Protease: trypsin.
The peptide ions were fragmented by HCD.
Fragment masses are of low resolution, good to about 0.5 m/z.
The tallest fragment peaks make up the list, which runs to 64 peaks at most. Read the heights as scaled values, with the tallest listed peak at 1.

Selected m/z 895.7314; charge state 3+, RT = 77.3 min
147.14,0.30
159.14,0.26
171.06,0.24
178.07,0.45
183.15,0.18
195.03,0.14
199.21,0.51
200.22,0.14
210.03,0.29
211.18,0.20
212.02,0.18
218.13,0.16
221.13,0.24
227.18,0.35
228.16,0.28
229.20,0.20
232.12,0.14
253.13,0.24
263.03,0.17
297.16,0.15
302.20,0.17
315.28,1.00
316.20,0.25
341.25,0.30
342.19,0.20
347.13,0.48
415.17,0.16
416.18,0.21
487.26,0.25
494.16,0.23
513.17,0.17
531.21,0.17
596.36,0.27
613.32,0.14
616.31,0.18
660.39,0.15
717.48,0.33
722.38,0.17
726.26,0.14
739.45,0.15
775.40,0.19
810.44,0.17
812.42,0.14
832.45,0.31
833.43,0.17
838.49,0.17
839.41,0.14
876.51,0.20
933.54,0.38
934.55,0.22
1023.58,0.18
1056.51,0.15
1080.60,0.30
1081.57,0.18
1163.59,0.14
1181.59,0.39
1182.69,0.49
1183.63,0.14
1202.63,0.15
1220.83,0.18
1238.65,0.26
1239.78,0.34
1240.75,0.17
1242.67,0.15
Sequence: LLNNWDVC[Carbamidomethyl]ADM[Oxidation]VGTFTDTED[Carbamidomethyl]PAK - 0.70
Neutral mass: 2684.172 Da
Annotation: y1 at 147.14, imm(W) at 159.14, a2 at 199.21, y2 at 218.13, b2 at 227.18, y3 at 315.28, b3 at 341.25, y4 at 487.26, y5 at 616.31, y12-H2O²⁺ at 660.39, y6 at 717.48, b6-NH3 at 739.45, y7 at 832.45, y7+i at 833.43, b7-NH3 at 838.49, y8 at 933.54, y8+i at 934.55, y9 at 1080.60, y9+i at 1081.57, y10-H2O at 1163.59, y10 at 1181.59, y11 at 1238.65